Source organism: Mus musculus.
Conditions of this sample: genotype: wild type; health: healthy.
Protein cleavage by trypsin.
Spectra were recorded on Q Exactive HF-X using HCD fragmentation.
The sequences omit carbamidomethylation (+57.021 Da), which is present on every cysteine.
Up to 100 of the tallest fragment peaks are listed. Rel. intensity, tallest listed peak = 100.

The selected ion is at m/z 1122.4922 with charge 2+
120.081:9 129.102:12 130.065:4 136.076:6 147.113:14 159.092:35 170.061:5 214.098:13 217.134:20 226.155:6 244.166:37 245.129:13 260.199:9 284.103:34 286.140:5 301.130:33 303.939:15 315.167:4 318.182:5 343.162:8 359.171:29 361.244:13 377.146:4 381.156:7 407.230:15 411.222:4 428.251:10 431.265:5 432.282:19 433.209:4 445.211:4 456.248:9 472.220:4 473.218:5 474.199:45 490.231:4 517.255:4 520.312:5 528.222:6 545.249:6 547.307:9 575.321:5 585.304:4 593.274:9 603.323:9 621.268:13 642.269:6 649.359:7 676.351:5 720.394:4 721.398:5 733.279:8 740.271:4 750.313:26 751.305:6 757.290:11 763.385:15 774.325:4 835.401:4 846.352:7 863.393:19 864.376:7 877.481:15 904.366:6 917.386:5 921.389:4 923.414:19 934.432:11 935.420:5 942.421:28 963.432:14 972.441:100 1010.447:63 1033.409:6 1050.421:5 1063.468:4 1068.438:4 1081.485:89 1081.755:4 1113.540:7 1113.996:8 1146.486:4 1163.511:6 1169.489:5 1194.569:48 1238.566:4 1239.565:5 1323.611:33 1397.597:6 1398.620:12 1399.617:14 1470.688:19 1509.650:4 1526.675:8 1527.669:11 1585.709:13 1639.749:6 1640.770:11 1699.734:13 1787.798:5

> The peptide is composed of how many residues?
19 residues.

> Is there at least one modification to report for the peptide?
None.

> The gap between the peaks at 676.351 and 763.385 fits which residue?
The step is 87.034; serine (S) has residue mass 87.032 and matches it.

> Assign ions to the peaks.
[(147.113, "y1"), (260.199, "y2"), (361.244, "y3"), (432.282, "y4"), (547.307, "y5"), (676.351, "y6"), (763.385, "y7"), (923.414, "y8"), (1010.447, "y9"), (1081.485, "y10"), (1194.569, "y11"), (1323.611, "y12"), (1470.688, "y13"), (1585.709, "y14"), (1699.734, "y15"), (972.441, "y17(2+)"), (301.130, "b2"), (545.249, "b4"), (774.325, "b6"), (921.389, "b7"), (1050.421, "b8"), (1163.511, "b9"), (129.102, "y1-H2O"), (1063.468, "y10-H2O"), (963.432, "y17-H2O(2+)"), (284.103, "b2-NH3"), (381.156, "b3-NH3"), (528.222, "b4-NH3"), (642.269, "b5-NH3"), (757.290, "b6-NH3"), (904.366, "b7-NH3"), (1033.409, "b8-NH3"), (1146.486, "b9-NH3"), (517.255, "a4"), (1113.996, "precursor-NH3(2+)"), (217.134, "int. PF-CO"), (245.129, "int. PF"), (359.171, "int. NPF"), (377.146, "int. FND"), (473.218, "int. NPFN"), (474.199, "int. PFND"), (621.268, "int. PFNDF"), (750.313, "int. PFNDFE"), (120.081, "immonium F"), (159.092, "immonium W")]

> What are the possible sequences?
* WNPFNDFEIASCSEDATIK, 0.90

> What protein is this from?
Coronin-2A (Coro2a, Q8C0P5), residues 90 to 108.